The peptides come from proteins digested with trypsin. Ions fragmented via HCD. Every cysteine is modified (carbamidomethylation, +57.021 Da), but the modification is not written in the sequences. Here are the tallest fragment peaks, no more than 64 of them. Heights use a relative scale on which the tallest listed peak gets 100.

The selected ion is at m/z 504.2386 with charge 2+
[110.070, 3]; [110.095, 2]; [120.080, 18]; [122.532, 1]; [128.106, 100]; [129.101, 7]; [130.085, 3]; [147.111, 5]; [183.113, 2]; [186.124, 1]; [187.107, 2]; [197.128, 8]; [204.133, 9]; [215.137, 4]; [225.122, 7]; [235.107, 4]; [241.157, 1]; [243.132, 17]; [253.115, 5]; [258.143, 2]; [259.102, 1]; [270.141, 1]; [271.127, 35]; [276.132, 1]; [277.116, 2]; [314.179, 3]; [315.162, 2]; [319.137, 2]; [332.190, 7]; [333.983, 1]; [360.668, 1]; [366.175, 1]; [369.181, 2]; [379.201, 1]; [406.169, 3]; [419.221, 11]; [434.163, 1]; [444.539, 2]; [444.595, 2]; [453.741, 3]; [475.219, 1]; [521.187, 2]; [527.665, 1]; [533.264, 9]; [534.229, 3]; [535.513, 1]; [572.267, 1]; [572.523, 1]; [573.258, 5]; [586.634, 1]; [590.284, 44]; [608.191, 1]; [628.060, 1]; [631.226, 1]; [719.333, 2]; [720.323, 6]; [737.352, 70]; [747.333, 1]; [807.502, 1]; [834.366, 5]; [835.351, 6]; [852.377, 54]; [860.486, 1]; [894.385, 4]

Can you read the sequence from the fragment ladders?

The precursor ion at m/z 504.2386 carries charge 2+, so its neutral mass is 1006.463 Da.

Stepping through the y ions from the C-terminus, beginning from water plus a proton (19.018):
y1 147.111: +128.093 = K
y2 204.133: +57.022 = G
y3 332.190: +128.057 = Q
y4 419.221: +87.031 = S
y5 533.264: +114.043 = N
y6 590.284: +57.020 = G
y7 737.352: +147.068 = F
y8 852.377: +115.025 = D
Last y ion to whole peptide (MH+): 155.09 = L/I with the terminal +42.01

b-ion ladder, read starting at the N-terminus, from a single proton (1.007):
b? 271.127: +270.120 = an unread stretch
b? 475.219: +204.092 = a gap that may be F + G (this step gives no order)

Peptide: [Acetyl]-LDFGNSQGK | calculated mass: 1006.472 Da. Note that the steps do not separate L from I.

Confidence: 99%
Peaks accounted for: 120.080 is imm F, 128.106 is a(1), 129.101 is y(1)-H2O, 130.085 is y(1)-NH3, 147.111 is y(1), 186.124 is y(2)-H2O, 187.107 is y(2)-NH3, 204.133 is y(2), 243.132 is a(2), 253.115 is b(2)-H2O, 259.102 is internal GNS, 271.127 is b(2), 314.179 is y(3)-H2O, 315.162 is y(3)-NH3, 319.137 is internal FGN, 332.190 is y(3), 360.668 is y(7)-NH3++, 369.181 is y(7)++, 406.169 is internal FGNS, 419.221 is y(4), 434.163 is internal DFGN, 475.219 is b(4), 533.264 is y(5), 573.258 is y(6)-NH3, 590.284 is y(6), 720.323 is y(7)-NH3, 737.352 is y(7), 834.366 is y(8)-H2O, 835.351 is y(8)-NH3, 852.377 is y(8)